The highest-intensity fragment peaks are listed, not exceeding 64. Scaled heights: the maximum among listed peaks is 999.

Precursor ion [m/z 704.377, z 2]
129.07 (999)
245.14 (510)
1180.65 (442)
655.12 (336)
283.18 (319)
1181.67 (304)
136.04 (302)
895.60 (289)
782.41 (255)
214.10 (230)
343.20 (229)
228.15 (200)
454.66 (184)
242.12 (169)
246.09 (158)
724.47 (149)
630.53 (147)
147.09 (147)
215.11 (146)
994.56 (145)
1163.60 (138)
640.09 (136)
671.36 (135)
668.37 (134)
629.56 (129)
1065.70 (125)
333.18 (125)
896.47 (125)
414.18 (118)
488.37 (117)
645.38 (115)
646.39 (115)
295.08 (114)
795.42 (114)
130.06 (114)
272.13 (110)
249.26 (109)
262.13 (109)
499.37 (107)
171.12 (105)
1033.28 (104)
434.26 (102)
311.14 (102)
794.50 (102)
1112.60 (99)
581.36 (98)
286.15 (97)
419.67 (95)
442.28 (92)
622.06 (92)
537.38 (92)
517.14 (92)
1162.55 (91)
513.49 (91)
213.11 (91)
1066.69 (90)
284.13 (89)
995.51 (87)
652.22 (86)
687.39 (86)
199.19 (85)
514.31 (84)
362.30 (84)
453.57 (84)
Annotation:
m/z 147.09: y1
m/z 262.13: y2
m/z 333.18: y3
m/z 434.26: y4
m/z 581.36: y5
m/z 668.37: y6
m/z 782.41: y7
m/z 895.60: y8
m/z 994.56: y9
m/z 1065.70: y10
m/z 1180.65: y11
m/z 655.12: y12++
m/z 228.15: b2
m/z 343.20: b3
m/z 414.18: b4
m/z 129.07: y1-H2O
m/z 245.14: y2-NH3
m/z 1163.60: y11-NH3
m/z 896.47: y8 isotope
m/z 995.51: y9 isotope
m/z 1066.69: y10 isotope
m/z 1181.67: y11 isotope
Candidate: VKDAVINSFTADK
Match confidence: 0.99
Calculated monoisotopic mass: 1406.7405 Da; Bonds covered: 12 of 12; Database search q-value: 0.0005; Protein match: HYR domain-containing protein (Ccel_3197, B8I0G1); Taxon: Ruminiclostridium cellulolyticum; Residues the ladder does not order: none

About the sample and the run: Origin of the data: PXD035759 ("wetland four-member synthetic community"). Recorded for this sample: organism: Ruminiclostridium cellulolyticum + Desulfovibrio vulgaris + Methanospirillum hungatei + Methanosaeta concilii; strain: H10 + Hildenborough + JF-1 + GP6; material: cells (quad-culture cell pellet); medium: modified VM medium with 10 g/L cellulose. Digestion protease: trypsin. Fragmentation by HCD; spectra measured on LTQ Orbitrap Elite. Low-resolution MS/MS; allow 0.5 m/z on fragment masses.